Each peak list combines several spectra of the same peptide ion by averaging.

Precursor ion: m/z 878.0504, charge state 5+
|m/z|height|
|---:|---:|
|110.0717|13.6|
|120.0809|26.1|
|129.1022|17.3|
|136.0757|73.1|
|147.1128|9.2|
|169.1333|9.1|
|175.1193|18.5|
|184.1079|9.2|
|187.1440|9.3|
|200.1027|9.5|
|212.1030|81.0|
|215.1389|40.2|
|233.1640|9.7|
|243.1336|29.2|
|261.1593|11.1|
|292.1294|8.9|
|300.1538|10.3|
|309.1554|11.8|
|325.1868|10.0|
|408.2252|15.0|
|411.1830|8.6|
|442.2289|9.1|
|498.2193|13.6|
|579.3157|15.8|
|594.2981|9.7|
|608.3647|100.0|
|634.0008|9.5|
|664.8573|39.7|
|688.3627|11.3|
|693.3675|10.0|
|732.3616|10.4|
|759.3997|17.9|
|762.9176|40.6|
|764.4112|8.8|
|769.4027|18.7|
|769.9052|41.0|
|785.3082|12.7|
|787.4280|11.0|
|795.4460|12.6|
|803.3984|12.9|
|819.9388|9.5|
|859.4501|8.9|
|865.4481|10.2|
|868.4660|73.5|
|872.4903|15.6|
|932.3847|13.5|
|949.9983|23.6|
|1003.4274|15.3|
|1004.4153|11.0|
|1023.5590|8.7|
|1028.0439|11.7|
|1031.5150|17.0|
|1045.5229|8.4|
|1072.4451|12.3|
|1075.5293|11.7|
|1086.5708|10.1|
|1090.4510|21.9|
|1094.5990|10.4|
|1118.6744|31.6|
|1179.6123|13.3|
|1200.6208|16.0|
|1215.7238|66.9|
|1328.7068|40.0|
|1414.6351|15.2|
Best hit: EIADSIGAYLFVDM[+15.9949]AHVAGLVAAGVYPN[+0.9840]PVPHAHVVTTTTHK
Conf.: 60%
Explained peaks: 136.0757 -> immonium Y | 762.9176 -> y(14)^2+ | 215.1389 -> a(2) | 1328.7068 -> y(12) | 664.8573 -> y(12)^2+ | 243.1336 -> b(2) | 120.0809 -> immonium F | 129.1022 -> y(1)-H2O | 110.0717 -> immonium H | 498.2193 -> b(5)-H2O | 688.3627 -> y(6) | 787.4280 -> y(7) | 1094.5990 -> y(10) | 300.1538 -> IAD internal | 634.0008 -> y(17)^3+ | 200.1027 -> AAG internal | 147.1128 -> y(1) | 184.1079 -> y(3)-H2O^2+ | 292.1294 -> GAY internal | 1023.5590 -> y(9) | 411.1830 -> b(4)-H2O | 1045.5229 -> b(20)^2+

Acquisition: The material is from Escherichia coli. MS/MS fragmentation: HCD.